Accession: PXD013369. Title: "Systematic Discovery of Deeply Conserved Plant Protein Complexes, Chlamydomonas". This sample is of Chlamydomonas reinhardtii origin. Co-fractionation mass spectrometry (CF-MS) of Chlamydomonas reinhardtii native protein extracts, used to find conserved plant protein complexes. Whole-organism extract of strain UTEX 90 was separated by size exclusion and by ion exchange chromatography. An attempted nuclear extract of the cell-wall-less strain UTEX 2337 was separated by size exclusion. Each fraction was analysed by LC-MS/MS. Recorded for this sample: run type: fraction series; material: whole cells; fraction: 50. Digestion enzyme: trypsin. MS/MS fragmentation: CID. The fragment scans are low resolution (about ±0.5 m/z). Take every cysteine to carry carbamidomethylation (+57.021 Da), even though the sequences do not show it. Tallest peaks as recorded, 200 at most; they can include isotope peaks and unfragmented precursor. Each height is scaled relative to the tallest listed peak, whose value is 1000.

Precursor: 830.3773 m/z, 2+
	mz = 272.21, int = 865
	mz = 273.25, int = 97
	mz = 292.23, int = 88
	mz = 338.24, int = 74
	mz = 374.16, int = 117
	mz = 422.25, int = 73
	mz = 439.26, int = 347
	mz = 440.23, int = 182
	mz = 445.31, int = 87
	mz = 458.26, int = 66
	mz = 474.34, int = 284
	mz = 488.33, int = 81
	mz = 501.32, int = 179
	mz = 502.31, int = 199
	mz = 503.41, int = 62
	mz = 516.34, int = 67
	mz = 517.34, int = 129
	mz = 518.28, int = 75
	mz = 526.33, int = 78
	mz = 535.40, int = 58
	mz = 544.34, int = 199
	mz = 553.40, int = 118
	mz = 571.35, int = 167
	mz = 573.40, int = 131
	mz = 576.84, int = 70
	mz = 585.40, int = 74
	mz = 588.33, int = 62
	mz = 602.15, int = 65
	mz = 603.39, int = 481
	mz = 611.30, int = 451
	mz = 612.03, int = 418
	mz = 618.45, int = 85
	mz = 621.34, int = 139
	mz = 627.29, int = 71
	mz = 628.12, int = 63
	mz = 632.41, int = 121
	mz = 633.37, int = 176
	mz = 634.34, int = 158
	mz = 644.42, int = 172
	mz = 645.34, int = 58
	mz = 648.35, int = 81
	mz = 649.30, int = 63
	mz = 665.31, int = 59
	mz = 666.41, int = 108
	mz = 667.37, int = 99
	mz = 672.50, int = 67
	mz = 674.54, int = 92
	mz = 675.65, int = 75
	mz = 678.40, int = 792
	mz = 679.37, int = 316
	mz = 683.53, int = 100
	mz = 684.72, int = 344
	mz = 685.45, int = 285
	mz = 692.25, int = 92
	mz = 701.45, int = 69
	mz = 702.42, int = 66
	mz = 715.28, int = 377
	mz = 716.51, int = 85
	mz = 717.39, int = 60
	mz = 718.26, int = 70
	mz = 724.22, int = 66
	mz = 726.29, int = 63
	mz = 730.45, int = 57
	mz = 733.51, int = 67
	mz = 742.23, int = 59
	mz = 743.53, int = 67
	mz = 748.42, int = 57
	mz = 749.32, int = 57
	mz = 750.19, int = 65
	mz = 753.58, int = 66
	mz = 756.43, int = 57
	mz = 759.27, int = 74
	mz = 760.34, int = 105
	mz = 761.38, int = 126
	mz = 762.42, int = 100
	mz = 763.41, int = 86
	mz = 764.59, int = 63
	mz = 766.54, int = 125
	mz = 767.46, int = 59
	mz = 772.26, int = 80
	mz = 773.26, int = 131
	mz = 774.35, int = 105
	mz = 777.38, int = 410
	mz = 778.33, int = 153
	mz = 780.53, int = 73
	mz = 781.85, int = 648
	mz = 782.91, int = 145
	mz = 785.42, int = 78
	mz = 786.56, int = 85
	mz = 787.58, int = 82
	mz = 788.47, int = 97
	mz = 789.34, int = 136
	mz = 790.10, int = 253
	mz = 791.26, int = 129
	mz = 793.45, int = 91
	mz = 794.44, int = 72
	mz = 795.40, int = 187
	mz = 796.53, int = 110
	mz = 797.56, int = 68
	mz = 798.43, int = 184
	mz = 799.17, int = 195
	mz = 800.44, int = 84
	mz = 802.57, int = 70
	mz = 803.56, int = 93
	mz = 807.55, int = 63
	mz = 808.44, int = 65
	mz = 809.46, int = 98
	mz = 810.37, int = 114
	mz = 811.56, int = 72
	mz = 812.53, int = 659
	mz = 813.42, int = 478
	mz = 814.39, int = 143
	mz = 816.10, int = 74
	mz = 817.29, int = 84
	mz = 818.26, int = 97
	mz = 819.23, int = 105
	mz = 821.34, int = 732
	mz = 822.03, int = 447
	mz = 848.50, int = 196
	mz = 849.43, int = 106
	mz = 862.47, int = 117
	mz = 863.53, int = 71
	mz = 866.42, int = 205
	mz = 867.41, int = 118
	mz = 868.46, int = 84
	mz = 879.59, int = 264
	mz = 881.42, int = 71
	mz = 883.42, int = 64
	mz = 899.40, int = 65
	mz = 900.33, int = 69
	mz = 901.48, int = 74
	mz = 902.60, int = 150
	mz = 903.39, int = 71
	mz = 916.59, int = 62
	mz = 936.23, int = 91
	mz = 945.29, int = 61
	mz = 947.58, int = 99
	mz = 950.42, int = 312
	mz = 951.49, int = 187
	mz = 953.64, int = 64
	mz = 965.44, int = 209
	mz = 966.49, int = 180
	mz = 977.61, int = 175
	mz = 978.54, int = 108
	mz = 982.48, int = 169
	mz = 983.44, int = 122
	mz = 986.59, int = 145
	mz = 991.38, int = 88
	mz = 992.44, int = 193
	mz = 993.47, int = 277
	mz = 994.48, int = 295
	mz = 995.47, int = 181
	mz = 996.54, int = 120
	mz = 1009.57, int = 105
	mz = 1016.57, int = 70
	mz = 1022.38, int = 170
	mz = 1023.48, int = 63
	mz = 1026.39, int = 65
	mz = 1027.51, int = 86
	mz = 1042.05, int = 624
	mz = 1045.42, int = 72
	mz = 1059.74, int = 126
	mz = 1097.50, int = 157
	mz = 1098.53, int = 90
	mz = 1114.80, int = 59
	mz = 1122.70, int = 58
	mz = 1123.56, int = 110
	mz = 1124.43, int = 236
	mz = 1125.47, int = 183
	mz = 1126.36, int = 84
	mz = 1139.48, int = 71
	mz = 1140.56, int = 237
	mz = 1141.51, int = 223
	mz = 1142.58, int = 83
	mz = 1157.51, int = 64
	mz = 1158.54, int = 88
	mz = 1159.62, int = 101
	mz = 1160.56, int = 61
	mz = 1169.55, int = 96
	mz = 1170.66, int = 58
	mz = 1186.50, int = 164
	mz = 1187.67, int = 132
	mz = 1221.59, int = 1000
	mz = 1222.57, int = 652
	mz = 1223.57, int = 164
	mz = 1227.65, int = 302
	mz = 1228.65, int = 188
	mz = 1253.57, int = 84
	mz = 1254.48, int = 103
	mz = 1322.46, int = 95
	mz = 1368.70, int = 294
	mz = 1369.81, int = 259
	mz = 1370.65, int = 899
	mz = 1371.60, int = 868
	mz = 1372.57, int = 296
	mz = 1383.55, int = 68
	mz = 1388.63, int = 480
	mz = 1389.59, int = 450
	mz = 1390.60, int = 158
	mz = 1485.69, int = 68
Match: QYFPEM[Oxidation]AVGFSDPR [high]
Calculated monoisotopic mass: 1658.7399 Da
Matched intensity: 40%
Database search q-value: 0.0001
Protein match: spermidine synthase (CHLRE_12g558450v5, A8JGX0)
Residues: 134-147
Observed mass: 1658.740 Da
Order taken from the database: P4-E5, S11-D12
Peak annotations: y2 272.21, b2 292.23, b3-17 422.25, b3 439.26, y4 474.34, y11(2+) 611.30, y5 621.34, b5-17 648.35, b5 665.31, y6 678.40, y6 isotope 679.37, y12(2+) 684.72, y13(2+) 766.54, y7 777.38, y7 isotope 778.33, b6-17 795.40, b6-17 isotope 796.53, b6 812.53, precursor-18(2+) 821.34, y8 848.50, y8 isotope 849.43, b7-17 866.42, b7-17 isotope 867.41, b7 883.42, b8-17 965.44, b8 982.48, b8 isotope 983.44, y9 995.47, y9 isotope 996.54, b10-17 1169.55, b10-17 isotope 1170.66, b10 1186.50, b10 isotope 1187.67, y11 1221.59, y11 isotope 1222.57, y12 1368.70, y12 isotope 1369.81, b12-18 1370.65, b12-18 isotope 1371.60, b12 1388.63, b12 isotope 1389.59, b13 1485.69